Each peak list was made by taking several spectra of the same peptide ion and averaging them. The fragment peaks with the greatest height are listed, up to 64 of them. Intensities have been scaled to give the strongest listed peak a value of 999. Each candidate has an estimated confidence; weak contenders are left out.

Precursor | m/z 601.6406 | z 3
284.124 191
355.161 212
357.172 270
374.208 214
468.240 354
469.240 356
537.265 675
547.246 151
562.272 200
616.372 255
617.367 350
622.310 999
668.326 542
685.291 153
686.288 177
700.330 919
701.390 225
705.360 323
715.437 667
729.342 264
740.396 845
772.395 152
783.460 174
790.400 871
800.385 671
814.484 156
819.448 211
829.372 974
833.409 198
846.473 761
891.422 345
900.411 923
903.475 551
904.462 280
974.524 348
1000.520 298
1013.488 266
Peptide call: APDALPGPALAEYYAQR
Conf.: 99%
Chemical formula: C82H123N21O25; Monoisotopic mass: 1801.8999 Da; Explained intensity: 53%; Bond coverage: 10 of 16; Residues the ladder does not order: A1-D3, P6-G7, P8-A9, A15-R17
Fragment matches:
622.310 → b7
829.372 → y6
900.411 → y7
700.330 → y5
790.400 → b9
537.265 → y4
903.475 → b10
668.326 → y12(2+)
468.240 → b5
974.524 → b11
1013.488 → y8
374.208 → y3
355.161 → b4
284.124 → b3
772.395 → b9-H2O

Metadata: Sample from Zea mays. Peptide fragmentation: CID.